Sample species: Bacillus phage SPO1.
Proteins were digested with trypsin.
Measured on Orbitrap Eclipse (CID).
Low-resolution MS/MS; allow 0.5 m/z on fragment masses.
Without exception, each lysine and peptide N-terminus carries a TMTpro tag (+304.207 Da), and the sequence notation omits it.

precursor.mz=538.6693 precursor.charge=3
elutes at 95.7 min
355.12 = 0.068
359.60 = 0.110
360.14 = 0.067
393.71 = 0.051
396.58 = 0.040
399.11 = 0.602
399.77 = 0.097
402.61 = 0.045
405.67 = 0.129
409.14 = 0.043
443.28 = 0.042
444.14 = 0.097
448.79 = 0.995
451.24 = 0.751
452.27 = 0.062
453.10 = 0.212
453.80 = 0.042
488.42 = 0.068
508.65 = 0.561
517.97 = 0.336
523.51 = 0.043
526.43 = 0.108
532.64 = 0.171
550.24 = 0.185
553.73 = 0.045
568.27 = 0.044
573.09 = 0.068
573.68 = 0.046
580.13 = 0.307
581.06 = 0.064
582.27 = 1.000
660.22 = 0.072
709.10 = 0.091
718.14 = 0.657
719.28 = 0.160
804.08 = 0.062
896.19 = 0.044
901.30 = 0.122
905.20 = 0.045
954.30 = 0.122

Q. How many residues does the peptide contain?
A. Its length is 10 residues.

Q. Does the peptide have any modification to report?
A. The answer is no.

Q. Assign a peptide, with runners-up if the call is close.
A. AGNIHVPIGK
Confidence: probable, 90%

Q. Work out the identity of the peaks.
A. y1 (451.24), y4 (718.14), y4++ (359.60), y5++ (409.14), y6 (954.30), b4 (660.22), b5++ (399.11), b6 (896.19), b6++ (448.79), b8++ (553.73), b9++ (582.27), prec-H2O+++ (532.64), y1 iso1 (452.27), y4 iso1 (719.28)